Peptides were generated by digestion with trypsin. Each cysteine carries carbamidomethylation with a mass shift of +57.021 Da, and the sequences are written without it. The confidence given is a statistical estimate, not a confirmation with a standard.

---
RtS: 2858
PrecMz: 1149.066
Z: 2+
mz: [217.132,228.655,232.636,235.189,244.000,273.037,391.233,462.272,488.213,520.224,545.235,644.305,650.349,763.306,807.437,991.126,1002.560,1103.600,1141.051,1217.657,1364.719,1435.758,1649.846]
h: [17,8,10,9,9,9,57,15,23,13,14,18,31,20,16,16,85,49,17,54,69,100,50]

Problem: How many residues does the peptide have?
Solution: Its length is 22 residues.

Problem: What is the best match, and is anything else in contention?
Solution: M(+15.99)AGPFQDVAFNTPVGVTSAPFK
Certainty: 0.98

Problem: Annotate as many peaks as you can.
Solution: 391.233 [y3], 462.272 [y4], 488.213 [int PFQD], 520.224 [b5], 650.349 [y6], 763.306 [b7], 1002.560 [y10], 1103.600 [y11], 1217.657 [y12], 1364.719 [y13], 1435.758 [y14], 1649.846 [y16]

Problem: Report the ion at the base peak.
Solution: The m/z 1435.758 peak is y14, meaning the last 14 residues (AFNTPVGVTSAPFK), charge 1+.

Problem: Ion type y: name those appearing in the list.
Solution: y3, y4, y6, y10, y11, y12, y13, y14 and y16.